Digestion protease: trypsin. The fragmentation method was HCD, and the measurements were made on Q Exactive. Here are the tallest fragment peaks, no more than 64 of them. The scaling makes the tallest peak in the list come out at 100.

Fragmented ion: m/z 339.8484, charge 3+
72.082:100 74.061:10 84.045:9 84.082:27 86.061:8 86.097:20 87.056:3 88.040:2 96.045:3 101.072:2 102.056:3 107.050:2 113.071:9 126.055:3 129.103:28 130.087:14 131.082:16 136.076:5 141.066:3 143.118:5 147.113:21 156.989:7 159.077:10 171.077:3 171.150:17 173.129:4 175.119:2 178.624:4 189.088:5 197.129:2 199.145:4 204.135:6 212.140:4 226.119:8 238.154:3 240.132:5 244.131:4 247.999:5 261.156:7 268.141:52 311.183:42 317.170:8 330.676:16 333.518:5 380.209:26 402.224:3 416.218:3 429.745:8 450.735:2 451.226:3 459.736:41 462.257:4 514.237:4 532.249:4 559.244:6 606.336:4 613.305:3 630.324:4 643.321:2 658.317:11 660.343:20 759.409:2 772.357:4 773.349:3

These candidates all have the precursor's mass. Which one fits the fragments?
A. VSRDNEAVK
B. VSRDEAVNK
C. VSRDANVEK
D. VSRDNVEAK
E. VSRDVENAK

The answer is VSRDEAVNK, option B. Matched b and y ions by option: 5 for A, 7 for B, 5 for C, 4 for D and 4 for E.

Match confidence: 99%
Assigned peaks:
147.113 → y1
74.061 → y1^2
261.156 → y2
131.082 → y2^2
416.218 → y7^2
459.736 → y8^2
658.317 → b6
129.103 → y1-18
130.087 → y1-17
244.131 → y2-17
450.735 → y8-18^2
451.226 → y8-17^2
630.324 → a6
72.082 → imm V
84.045 → imm E-18
84.082 → imm K-17
87.056 → imm N
88.040 → imm D
102.056 → imm E